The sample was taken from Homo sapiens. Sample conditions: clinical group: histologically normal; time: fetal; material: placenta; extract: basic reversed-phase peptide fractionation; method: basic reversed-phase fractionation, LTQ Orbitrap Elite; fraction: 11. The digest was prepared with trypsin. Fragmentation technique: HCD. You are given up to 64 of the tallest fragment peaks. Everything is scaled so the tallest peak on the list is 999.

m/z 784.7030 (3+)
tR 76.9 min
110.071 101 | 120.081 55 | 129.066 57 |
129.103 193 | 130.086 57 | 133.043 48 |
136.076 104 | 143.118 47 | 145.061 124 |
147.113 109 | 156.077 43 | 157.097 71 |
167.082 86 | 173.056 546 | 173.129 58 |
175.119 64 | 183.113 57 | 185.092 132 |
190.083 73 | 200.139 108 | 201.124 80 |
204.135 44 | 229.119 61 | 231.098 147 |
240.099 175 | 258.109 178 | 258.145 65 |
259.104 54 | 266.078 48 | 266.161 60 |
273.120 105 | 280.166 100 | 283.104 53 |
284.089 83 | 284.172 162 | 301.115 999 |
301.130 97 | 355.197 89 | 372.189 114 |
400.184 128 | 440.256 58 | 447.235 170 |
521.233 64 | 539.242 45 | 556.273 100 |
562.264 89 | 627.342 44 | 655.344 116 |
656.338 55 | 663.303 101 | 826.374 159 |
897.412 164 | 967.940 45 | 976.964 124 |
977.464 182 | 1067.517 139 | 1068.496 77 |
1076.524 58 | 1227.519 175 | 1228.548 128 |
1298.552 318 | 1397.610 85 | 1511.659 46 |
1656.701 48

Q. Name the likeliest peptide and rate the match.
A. (carb)-EQVPSLGSNVAC(cam)GLAYTDYHK
Reliability: 0.99

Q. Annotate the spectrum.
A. 301.115 is b2+; 173.056 is b1+; 129.103 is y1-H2O+; 977.464 is y18++ iso1; 447.235 is y3+; 897.412 is y7+; 284.172 is y2+; 826.374 is y6+; 1067.517 is y9+; 185.092 is PS internal; 400.184 is b3+; 976.964 is y18++; 145.061 is a1+; 372.189 is a3+; 147.113 is y1+; 273.120 is a2+; 136.076 is immonium Y; 110.071 is immonium H; 556.273 is PSLGSN internal; 301.130 is YH internal; 355.197 is PSLG internal; 562.264 is y4+; 167.082 is PS-H2O internal; 284.089 is b2-NH3+; 201.124 is SL internal; 157.097 is PS-CO internal; 258.145 is SLG internal; 266.161 is y2-H2O+; 173.129 is SL-CO internal; 130.086 is y1-NH3+; 183.113 is SL-H2O internal; 259.104 is GSN internal; 283.104 is b2-H2O+; 133.043 is immonium C(cam)

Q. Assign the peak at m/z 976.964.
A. For m/z 976.964, the assignment is y18++: the last 18 residues (PSLGSNVACGLAYTDYHK), charge 2+.

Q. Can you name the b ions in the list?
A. b1, b2 and b3.

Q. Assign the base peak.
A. For m/z 301.115, the assignment is b2+: the first 2 residues (EQ), charge 1+.